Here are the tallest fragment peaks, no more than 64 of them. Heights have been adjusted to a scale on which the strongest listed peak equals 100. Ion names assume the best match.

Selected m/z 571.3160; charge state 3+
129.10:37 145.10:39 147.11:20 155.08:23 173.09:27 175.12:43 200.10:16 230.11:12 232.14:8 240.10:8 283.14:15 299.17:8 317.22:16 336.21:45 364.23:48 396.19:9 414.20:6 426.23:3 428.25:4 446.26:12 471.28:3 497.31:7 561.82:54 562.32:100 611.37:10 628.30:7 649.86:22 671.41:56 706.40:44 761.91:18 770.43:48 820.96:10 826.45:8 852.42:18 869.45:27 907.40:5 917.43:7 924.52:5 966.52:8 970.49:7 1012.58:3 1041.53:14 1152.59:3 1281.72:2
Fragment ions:
m/z 147.11: y1
m/z 317.22: y3
m/z 446.26: y4
m/z 671.41: y6
m/z 336.21: y6++
m/z 649.86: y11++
m/z 706.40: y12++
m/z 770.43: y13++
m/z 820.96: y14++
m/z 173.09: b2
m/z 1041.53: b9
m/z 129.10: y1-H2O
m/z 428.25: y4-H2O
m/z 761.91: y13-NH3++
m/z 155.08: b2-H2O
m/z 283.14: b3-H2O
m/z 145.10: a2
m/z 230.11: int(TQ)
Best candidate: ATQINIREDPKEGIK
Certainty: high
Mods: none
Chemical formula: C73H126N22O25
Calculated monoisotopic mass: 1710.9264 Da
Mass error: -0.2 ppm
Backbone bonds with an ion: 8 of 14
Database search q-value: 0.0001
Species: Mus musculus
Order taken from the database: N5-D9, P10-K11, G13-I14

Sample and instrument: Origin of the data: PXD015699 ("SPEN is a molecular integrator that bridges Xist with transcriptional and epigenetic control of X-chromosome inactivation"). Sample origin: Mus musculus. The sample: material: nuclear extract; extract: GFP-trap immunoprecipitate. Proteolytic enzyme: trypsin. Fragmentation was carried out by HCD, with Q Exactive HF-X as the instrument.